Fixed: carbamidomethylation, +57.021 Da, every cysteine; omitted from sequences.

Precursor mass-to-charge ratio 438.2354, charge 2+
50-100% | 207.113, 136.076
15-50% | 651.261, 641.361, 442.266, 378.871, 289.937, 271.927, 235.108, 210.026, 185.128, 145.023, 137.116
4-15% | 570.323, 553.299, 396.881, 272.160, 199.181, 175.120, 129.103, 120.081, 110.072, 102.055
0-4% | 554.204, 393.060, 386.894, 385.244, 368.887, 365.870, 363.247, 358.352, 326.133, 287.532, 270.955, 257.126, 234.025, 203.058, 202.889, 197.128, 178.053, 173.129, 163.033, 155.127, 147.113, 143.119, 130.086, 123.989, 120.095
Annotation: y1 (185.128); y2 (272.160); y3 (385.244); y4 (442.266); y5 (570.323); y6 (641.361); b2 (235.108); y5-NH3 (553.299); a2 (207.113); internal AQG (257.126); Imm-Y (136.076)
Likeliest peptide: AYAQGISR[Label:13C(6)15N(4)]
Conf.: 99%
Alternative assignments: none in contention
Modifications: a heavy SILAC label on R8; Intensity explained: 51%; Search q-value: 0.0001

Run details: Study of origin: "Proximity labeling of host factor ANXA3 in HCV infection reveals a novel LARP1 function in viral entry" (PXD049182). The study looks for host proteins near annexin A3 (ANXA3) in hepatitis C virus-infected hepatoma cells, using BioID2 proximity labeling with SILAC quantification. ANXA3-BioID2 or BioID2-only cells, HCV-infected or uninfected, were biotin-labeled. Recorded for this sample: organism: Homo sapiens; hepatitis C virus; strain: Huh7.5; material: cell lysate streptavidin pull-down; extract: biotinylated proteins, streptavidin enrichment, in-gel trypsin digest. Digestion was done with trypsin. Instrument = Q Exactive; fragmentation = HCD.